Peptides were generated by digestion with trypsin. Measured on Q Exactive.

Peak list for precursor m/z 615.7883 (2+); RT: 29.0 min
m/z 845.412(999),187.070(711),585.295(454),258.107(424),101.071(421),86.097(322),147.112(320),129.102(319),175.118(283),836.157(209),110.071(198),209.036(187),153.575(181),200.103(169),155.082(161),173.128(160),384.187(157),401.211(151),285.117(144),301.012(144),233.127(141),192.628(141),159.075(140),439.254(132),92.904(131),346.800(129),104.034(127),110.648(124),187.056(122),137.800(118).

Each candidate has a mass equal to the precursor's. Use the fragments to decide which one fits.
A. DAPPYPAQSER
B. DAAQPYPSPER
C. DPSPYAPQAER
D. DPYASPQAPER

B, i.e. DAAQPYPSPER. For the b and y ions, the match counts are 2 for A, 6 for B, 1 for C and 2 for D.

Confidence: almost certain
What each peak is:
| m/z | ion |
|---|---|
| 101.071 | imm. Q |
| 159.075 | a(2)+ |
| 175.118 | y(1)+ |
| 187.070 | b(2)+ |
| 200.103 | internal AQ |
| 258.107 | b(3)+ |
| 384.187 | y(3)-NH3+ |
| 401.211 | y(3)+ |
| 585.295 | y(5)+ |
| 845.412 | y(7)+ |